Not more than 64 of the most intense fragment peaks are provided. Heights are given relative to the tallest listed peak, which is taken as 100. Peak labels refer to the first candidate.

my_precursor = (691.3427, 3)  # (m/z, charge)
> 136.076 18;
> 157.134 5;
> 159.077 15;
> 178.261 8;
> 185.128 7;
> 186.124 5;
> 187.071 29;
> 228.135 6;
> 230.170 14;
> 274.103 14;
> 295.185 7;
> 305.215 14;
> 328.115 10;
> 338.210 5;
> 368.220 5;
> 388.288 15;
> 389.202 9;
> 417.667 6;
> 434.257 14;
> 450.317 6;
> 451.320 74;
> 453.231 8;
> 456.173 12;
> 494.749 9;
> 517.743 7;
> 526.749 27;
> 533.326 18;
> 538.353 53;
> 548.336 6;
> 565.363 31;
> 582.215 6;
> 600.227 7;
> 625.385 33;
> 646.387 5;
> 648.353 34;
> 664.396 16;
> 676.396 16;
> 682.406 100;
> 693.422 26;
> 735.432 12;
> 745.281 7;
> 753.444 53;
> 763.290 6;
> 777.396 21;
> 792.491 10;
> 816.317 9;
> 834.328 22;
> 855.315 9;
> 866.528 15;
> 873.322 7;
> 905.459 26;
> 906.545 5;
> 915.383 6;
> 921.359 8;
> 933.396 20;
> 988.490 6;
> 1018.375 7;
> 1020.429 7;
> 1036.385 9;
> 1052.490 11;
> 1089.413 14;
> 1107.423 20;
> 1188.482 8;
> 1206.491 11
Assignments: 451.320: y1, 538.353: y2, 625.385: y3, 682.406: y4, 753.444: y5, 866.528: y6, 187.071: b2, 274.103: b3, 873.322: b9, 1036.385: b10, 1107.423: b11, 1206.491: b12, 664.396: y4-H2O, 735.432: y5-H2O, 368.220: y5-H2O 2+, 855.315: b9-H2O, 1018.375: b10-H2O, 1089.413: b11-H2O, 1188.482: b12-H2O, 159.077: a2, 157.134: internal IA-CO, 185.128: internal IA, 328.115: internal PDD, 456.173: internal PDDQ, 600.227: internal PDDQGS, 136.076: imm Y, 305.215: cleaved tag
Interpretation: DASPDDQGSYAVIAGSSK[TMTpro] 0.99
Elemental formula: C81[13C]7H139N21[15N]2O34
Monoisotopic mass: 2071.0030 Da
Matched intensity: 56%
Protein match: Myosin-binding protein C, cardiac-type (Mybpc3, O70468)
Position in protein: 70-87
Taxon: Mus musculus
Measured neutral mass: 2071.006 Da

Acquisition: Organism of origin: Mus musculus. Conditions of this sample: material: heart. Cleavage enzyme: trypsin. Note that the data were acquired on Orbitrap Fusion Lumos with HCD fragmentation.